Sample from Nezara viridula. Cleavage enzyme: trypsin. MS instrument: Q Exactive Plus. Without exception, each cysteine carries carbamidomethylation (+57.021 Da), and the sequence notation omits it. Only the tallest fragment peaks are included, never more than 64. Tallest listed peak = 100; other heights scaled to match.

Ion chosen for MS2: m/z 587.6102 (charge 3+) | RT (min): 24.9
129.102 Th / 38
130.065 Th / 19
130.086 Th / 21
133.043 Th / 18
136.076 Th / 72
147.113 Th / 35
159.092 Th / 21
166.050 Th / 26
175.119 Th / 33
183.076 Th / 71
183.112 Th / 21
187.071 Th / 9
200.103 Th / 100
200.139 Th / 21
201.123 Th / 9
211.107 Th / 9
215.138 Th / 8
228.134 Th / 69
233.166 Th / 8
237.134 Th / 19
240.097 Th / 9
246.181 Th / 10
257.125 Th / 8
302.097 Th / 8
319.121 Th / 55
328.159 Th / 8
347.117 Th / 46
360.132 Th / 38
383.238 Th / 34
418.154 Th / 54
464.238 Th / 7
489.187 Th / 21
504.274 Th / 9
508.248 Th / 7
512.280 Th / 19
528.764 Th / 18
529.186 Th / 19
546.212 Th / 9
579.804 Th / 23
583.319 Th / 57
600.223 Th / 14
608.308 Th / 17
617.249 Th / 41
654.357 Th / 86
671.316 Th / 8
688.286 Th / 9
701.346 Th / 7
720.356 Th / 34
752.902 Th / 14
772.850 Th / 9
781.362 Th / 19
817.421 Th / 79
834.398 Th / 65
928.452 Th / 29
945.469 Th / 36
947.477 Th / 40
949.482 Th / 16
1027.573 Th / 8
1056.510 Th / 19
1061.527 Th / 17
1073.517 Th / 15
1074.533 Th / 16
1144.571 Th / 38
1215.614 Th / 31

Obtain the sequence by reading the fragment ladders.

The precursor's neutral mass is 1759.809 Da, given m/z 587.6102 and charge 3+.

y-ion ladder, read starting at the C-terminus, from H2O plus a proton (19.018):
y1 147.113: +128.095 = K
y2 246.181: +99.068 = V
y3 383.238: +137.057 = H
y4 512.280: +129.042 = E
y5 583.319: +71.039 = A
y6 654.357: +71.038 = A
y7 817.421: +163.064 = Y
y8 945.469: +128.048 = Q
y10 1144.571: +199.102 = a gap, perhaps A + Q
y11 1215.614: +71.043 = A
From the last y ion to the whole peptide (MH+): 545.20 = a stretch that the mass alone does not identify

b ladder, read from the N-terminal end, beginning with a proton (1.007):
b2 200.103: +199.096 = a gap, perhaps A + Q
b3 360.132: +160.029 = C(+57.02)
b4 546.212: +186.080 = W
b5 617.249: +71.037 = A
b6 688.286: +71.037 = A

From b 688.286, y 945.469 and the neutral mass: 128.07 = Q

So far the sequence reads [199.096]CWAAQQYAAEHVK, with masses in place of the unread parts.

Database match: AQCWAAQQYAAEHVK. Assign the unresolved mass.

- AQ: calculated 199.096, observed 199.096
Calculated mass 1759.810 Da; observed 1759.809 Da.

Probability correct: 99%
Ions assigned: 200.103 -> b_2, 654.357 -> y_6, 817.421 -> y_7, 136.076 -> Y immonium, 183.076 -> b_2-NH3, 583.319 -> y_5, 319.121 -> internal CW-CO, 418.154 -> internal CWA, 347.117 -> internal CW, 617.249 -> b_5, 129.102 -> y_1-H2O, 1144.571 -> y_10, 360.132 -> b_3, 945.469 -> y_8, 147.113 -> y_1, 383.238 -> y_3, 1215.614 -> y_11, 928.452 -> y_8-NH3, 489.187 -> internal CWAA, 130.086 -> y_1-NH3, 159.092 -> W immonium, 529.186 -> b_4-NH3, 1056.510 -> y_9-NH3, 512.280 -> y_4, 237.134 -> internal HV, 781.362 -> y_13 2+, 133.043 -> C(cam) immonium, 608.308 -> y_11 2+, 600.223 -> b_5-NH3, 246.181 -> y_2, 546.212 -> b_4, 772.850 -> y_13-NH3 2+, 688.286 -> b_6, 257.125 -> internal QQ, 328.159 -> internal AQQ, 701.346 -> y_12 2+, 464.238 -> y_8-H2O 2+